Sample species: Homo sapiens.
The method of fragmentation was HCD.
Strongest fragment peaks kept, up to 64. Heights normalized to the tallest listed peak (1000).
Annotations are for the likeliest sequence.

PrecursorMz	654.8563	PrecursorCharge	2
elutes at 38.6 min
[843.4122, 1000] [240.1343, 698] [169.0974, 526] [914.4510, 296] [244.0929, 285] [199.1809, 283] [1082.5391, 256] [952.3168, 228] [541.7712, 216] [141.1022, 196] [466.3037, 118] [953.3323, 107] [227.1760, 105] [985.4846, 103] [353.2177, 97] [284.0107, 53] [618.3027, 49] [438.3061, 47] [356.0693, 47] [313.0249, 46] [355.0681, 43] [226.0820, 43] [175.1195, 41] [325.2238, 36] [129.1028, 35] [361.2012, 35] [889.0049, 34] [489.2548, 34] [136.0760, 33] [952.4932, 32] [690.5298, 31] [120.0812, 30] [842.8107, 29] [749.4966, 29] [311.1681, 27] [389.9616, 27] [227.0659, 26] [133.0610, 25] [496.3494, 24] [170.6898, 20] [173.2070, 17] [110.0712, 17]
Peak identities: 843.41 is y6 | 240.13 is PAA internal | 169.10 is PA internal | 914.45 is y7 | 199.18 is a2 | 1082.54 is y9 | 541.77 is y9^2 | 141.10 is PA-28 internal | 466.30 is b5 | 227.18 is b2 | 985.48 is y8 | 353.22 is LPAA internal | 618.30 is y4 | 438.31 is a5 | 175.12 is y1 | 361.20 is y2 | 489.25 is y3
ID: LLPAAPQEQWR [99%]
Calculated mass: 1307.6986 Da | Bond coverage: 8 of 10 | Taxon: Homo sapiens | Measured neutral mass: 1307.698 Da